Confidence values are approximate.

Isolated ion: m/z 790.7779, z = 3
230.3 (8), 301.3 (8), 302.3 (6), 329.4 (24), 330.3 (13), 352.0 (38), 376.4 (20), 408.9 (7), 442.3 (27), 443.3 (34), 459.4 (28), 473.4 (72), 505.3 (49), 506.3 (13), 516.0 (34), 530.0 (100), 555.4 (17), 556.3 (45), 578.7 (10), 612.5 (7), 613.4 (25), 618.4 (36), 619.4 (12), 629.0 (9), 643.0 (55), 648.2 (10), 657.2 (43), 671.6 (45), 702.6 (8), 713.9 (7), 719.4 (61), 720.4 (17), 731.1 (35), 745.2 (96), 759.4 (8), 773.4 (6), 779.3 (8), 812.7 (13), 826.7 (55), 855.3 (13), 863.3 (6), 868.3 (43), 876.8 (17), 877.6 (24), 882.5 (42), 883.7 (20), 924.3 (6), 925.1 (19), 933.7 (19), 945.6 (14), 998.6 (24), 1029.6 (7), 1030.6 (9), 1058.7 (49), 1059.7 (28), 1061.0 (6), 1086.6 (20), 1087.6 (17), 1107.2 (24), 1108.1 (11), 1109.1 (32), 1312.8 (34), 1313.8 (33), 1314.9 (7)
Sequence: [+229.1629]-K[+229.1629]DNELPEGFYTIEK[+229.1629]
Est. probability: 0.99
Mods: a TMT 6/10/11-plex tag on the N-terminus, a TMT 6/10/11-plex tag on K1 and a TMT 6/10/11-plex tag on K14
Molecular formula: C100[13C]12H175N20[15N]3O32
Mass error: +1.3 ppm
Intensity explained: 62%
Backbone bonds with an ion: 12 of 13
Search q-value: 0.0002
Organism: Paratrimastix pyriformis
Measured neutral mass: 2369.312 Da
Assigned peaks:
ion	m/z
b2++	352.0
y1	376.4
b3++	408.9
b4++	473.4
y2	505.3
y2 isotope	506.3
b5++	530.0
b6++	578.7
y3	618.4
y3 isotope	619.4
b7++	643.0
y9++	657.2
b8++	671.6
y4	719.4
y4 isotope	720.4
b9++	745.2
b10++	826.7
b11++	876.8
y5	882.5
y5 isotope	883.7
b12++	933.7
b4	945.6
y6	1029.6
b5	1058.7
b5 isotope	1059.7
y7	1086.6
y9	1312.8
y9 isotope	1313.8

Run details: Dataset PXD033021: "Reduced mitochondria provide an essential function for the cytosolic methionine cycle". Source species: Paratrimastix pyriformis. Experimental condition: material: cells; tmt channels: differential centrifugation subcellular fractions (LOPIT). Digestion protease: trypsin. Instrument = Orbitrap Fusion; fragmentation = CID. MS2 resolution: low (0.5 m/z tolerance).